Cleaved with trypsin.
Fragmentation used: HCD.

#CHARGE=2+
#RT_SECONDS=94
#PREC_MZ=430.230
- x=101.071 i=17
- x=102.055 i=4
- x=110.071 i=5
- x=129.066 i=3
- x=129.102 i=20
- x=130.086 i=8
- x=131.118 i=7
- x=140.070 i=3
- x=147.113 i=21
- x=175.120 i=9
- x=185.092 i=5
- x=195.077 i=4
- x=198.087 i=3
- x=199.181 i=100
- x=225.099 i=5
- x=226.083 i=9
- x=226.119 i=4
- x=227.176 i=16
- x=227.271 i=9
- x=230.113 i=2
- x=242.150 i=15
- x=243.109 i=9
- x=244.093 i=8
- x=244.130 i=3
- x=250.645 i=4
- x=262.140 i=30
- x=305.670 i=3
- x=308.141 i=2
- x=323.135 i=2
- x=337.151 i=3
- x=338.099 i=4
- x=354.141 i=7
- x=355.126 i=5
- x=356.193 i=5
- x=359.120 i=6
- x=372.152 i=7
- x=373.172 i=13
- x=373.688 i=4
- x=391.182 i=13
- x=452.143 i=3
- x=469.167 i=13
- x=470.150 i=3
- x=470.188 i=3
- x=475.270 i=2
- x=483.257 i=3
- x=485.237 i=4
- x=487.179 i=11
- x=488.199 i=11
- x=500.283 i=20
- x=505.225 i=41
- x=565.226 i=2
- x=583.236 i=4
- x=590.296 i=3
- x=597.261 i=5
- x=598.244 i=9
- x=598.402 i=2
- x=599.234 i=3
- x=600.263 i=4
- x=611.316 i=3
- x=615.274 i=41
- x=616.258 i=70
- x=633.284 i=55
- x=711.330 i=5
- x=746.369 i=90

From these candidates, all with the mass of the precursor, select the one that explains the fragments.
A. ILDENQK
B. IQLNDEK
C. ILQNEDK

C, that is, ILQNEDK.

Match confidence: 0.99
Labelled peaks: 199.181 [a2], 746.369 [y6], 616.258 [y5-NH3], 633.284 [y5], 505.225 [y4], 615.274 [y5-H2O], 262.140 [y2], 147.113 [y1], 129.102 [y1-H2O], 101.071 [imm(Q)], 227.176 [b2], 242.150 [int. LQ], 373.172 [y3-H2O], 391.182 [y3], 487.179 [int. QNED], 488.199 [y4-NH3], 226.083 [int. NE-H2O], 243.109 [int. QN], 244.093 [int. NE], 130.086 [y1-NH3], 372.152 [int. QNE], 354.141 [int. QNE-H2O], 359.120 [int. NED], 356.193 [int. LQN], 102.055 [imm(E)], 485.237 [int. LQNE], 373.688 [y6^2], 244.130 [y2-H2O], 308.141 [y5-H2O^2]